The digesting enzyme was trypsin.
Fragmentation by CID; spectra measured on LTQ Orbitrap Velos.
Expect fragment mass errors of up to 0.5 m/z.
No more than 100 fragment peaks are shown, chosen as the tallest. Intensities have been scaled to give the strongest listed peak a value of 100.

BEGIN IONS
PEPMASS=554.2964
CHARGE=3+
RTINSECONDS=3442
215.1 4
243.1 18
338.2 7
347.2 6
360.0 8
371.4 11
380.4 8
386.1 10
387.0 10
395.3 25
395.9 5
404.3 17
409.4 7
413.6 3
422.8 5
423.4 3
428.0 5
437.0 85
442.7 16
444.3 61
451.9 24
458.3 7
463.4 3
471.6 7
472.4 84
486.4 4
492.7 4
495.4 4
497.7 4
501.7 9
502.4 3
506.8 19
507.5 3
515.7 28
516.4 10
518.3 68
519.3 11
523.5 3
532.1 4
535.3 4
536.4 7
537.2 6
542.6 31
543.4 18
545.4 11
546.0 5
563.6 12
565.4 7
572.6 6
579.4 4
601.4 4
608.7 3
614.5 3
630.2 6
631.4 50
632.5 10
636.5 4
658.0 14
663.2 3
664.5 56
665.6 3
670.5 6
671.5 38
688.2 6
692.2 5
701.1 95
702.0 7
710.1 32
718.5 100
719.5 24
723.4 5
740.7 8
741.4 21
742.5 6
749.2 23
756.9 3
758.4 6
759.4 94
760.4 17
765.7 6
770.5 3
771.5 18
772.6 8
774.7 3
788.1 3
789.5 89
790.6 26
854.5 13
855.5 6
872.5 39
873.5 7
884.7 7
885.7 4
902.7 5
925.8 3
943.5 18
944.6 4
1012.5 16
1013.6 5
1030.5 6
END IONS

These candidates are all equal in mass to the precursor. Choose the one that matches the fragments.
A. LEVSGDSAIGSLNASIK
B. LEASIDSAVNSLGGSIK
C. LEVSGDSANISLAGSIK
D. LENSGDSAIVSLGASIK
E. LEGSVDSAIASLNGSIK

E
Counting the matched b and y ions gives 14 for A, 6 for B, 14 for C, 8 for D and 21 for E.

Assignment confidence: 0.99
Assignments: {"347.2": "y3", "404.3": "y4", "518.3": "y5", "631.4": "y6", "718.5": "y7", "360.0": "y7++", "789.5": "y8", "395.3": "y8++", "451.9": "y9++", "710.1": "y15++", "243.1": "b2", "486.4": "b5", "601.4": "b6", "759.4": "b8", "872.5": "b9", "437.0": "b9++", "943.5": "b10", "472.4": "b10++", "1030.5": "b11", "515.7": "b11++", "658.0": "b14++", "771.5": "y8-H2O", "371.4": "b8-H2O++", "1012.5": "b11-H2O", "506.8": "b11-H2O++", "701.1": "b15++ or y15-H2O++", "519.3": "y5 13C", "632.5": "y6 13C", "719.5": "y7 13C", "760.4": "b8 13C", "772.6": "y8-H2O 13C", "790.6": "y8 13C", "873.5": "b9 13C", "944.6": "b10 13C", "1013.6": "b11-H2O 13C"}